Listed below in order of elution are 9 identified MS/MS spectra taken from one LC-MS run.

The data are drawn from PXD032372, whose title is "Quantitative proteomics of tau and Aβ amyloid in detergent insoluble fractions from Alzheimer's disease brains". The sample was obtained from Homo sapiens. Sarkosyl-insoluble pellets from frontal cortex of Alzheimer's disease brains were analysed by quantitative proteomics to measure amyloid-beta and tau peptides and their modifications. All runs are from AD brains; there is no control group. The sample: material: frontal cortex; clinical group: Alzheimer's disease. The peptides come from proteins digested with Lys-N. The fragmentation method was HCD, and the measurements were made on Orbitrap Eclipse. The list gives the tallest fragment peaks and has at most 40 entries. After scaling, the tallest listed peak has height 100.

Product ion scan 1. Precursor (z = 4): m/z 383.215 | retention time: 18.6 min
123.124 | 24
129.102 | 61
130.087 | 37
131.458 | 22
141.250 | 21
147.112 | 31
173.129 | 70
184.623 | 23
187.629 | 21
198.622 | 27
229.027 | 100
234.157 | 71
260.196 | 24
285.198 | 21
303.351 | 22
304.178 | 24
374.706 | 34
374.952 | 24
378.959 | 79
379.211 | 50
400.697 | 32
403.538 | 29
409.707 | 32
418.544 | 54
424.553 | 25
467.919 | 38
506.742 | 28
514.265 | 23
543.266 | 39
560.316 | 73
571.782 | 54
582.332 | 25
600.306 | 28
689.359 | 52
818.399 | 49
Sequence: KRQVSIEEGERKA
Estimated probability: 99%
Close rivals: none
Share of listed intensity explained: 36%
Cleavages seen: 6 of 12
Peak annotations:
187.629 y3++
198.622 b3-NH3++
285.198 b2
378.959 prec-NH3++++
379.211 prec-NH3++++ iso1
400.697 y7-H2O++
409.707 y7++
467.919 y12+++
560.316 y5
582.332 b5-NH3
689.359 y6
818.399 y7

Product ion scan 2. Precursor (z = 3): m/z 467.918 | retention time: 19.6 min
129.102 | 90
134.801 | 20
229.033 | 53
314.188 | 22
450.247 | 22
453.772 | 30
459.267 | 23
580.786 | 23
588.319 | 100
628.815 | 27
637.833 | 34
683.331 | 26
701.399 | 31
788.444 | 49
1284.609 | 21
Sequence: KLDGEASINNRKG
Estimated probability: 90%
Close rivals: none
Share of listed intensity explained: 45%
Cleavages seen: 4 of 12
Protein's organism: Homo sapiens
Peak annotations:
580.786 y11++
588.319 y5
628.815 y12-NH3++
683.331 b7-H2O
701.399 y6
788.444 y7

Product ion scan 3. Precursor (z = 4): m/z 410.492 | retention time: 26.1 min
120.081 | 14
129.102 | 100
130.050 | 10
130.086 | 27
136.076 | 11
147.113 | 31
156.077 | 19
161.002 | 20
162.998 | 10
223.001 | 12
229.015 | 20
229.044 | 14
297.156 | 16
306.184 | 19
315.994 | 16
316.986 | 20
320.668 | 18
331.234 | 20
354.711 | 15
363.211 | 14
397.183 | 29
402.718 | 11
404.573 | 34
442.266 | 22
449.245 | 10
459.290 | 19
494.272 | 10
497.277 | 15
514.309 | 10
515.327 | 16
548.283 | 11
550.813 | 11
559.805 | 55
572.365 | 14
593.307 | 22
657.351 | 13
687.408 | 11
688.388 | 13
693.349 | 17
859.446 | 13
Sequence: KRTQPPPKLPVGPSH
Estimated probability: 90%
Close rivals: none
Share of listed intensity explained: 19%
Cleavages seen: 6 of 14
Protein's organism: Homo sapiens
Peak annotations:
156.077 y1
297.156 y6++
306.184 b5++
354.711 b6++
397.183 y4
497.277 b4-NH3
514.309 b4
593.307 y6
Looks chimeric with: KLKGDDLQAIK (3+), giving y1 147.113, y3 331.234, y4 459.290, y6 687.408, y8 859.446

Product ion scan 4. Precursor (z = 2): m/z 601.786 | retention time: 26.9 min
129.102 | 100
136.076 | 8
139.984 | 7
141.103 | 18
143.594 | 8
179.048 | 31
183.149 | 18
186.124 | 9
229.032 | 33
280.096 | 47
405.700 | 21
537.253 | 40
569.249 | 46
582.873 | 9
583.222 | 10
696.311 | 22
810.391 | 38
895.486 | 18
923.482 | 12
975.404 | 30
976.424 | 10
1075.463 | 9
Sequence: KVGEVC[+57.0215]HITC[+57.0215]
Estimated probability: 90%
Close rivals: none
Share of listed intensity explained: 36%
Cleavages seen: 4 of 9
Protein's organism: Homo sapiens
Peak annotations:
179.048 y1
280.096 y2
405.700 b7++
810.391 b7
895.486 a8
923.482 b8
975.404 y8

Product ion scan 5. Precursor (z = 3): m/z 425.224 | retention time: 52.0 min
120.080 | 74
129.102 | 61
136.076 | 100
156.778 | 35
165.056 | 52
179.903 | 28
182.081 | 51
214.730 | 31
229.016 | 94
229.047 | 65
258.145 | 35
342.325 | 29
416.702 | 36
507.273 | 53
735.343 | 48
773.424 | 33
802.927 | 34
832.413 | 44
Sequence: KEAIPSRFYY
Estimated probability: 90%
Close rivals: none
Share of listed intensity explained: 38%
Cleavages seen: 4 of 9
Protein's organism: Homo sapiens
Peak annotations:
120.080 imm F
136.076 imm Y
182.081 y1
258.145 b2
416.702 y6++
735.343 y5

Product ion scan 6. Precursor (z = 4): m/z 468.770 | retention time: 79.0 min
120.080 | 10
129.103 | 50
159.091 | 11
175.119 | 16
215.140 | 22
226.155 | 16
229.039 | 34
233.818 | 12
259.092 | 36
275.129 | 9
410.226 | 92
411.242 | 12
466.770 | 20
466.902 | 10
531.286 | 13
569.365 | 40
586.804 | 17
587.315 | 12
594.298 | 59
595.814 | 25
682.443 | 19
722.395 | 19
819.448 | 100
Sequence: KILDVLEEIPKNAAYR
Estimated probability: 99%
Close rivals: none
Share of listed intensity explained: 72%
Cleavages seen: 8 of 15
Protein's organism: Homo sapiens
Peak annotations:
175.119 y1
226.155 int. PK
259.092 int. EE
410.226 y7++
466.770 y8++
531.286 y9++
569.365 b5
586.804 y10-H2O++
594.298 y5
595.814 y10++
682.443 b6
722.395 y6
819.448 y7

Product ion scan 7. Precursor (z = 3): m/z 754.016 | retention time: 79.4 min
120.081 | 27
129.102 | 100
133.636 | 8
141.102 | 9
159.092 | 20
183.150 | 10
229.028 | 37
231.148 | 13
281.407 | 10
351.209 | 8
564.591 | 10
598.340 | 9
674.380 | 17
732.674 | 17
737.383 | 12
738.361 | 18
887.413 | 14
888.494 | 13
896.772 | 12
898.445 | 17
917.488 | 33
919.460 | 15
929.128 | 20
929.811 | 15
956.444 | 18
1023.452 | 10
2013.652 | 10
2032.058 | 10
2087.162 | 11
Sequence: KFFWEM[+15.9949]AEEEGWIREKE
Estimated probability: 90%
Close rivals: none
Share of listed intensity explained: 25%
Cleavages seen: 4 of 16
Protein's organism: Homo sapiens
Peak annotations:
120.081 imm F
159.092 imm W
674.380 y5
738.361 b5
917.488 y7
956.444 b7

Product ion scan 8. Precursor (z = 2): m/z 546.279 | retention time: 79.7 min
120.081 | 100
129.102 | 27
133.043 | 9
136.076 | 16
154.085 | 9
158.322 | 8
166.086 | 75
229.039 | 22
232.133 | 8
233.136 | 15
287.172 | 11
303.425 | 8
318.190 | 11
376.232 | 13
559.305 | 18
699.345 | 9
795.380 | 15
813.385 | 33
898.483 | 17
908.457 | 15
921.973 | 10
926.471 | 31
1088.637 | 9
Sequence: KGTPWEGGLF
Estimated probability: 90%
Close rivals: none
Share of listed intensity explained: 59%
Cleavages seen: 4 of 9
Protein's organism: Homo sapiens
Peak annotations:
120.081 imm F
166.086 y1
287.172 b3
699.345 b6
795.380 b8-H2O
813.385 b8
908.457 b9-H2O
926.471 b9

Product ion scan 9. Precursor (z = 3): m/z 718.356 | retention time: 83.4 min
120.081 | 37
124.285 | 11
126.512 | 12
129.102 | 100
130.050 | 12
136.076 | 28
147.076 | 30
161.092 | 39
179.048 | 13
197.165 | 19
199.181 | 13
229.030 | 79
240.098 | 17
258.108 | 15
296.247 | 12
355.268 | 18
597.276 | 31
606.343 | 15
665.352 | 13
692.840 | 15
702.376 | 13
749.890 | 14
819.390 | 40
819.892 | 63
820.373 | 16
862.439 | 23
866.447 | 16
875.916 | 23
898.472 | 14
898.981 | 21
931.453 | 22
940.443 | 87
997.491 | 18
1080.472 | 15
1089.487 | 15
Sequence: KLLSYASYC[+57.0215]IEHGDLELAA
Estimated probability: 90%
Close rivals: none
Share of listed intensity explained: 34%
Cleavages seen: 5 of 18
Protein's organism: Homo sapiens
Peak annotations:
136.076 imm Y
161.092 y2
355.268 b3
819.390 b14++
819.892 b14++ iso1
875.916 b15++
931.453 b16-H2O++
940.443 b16++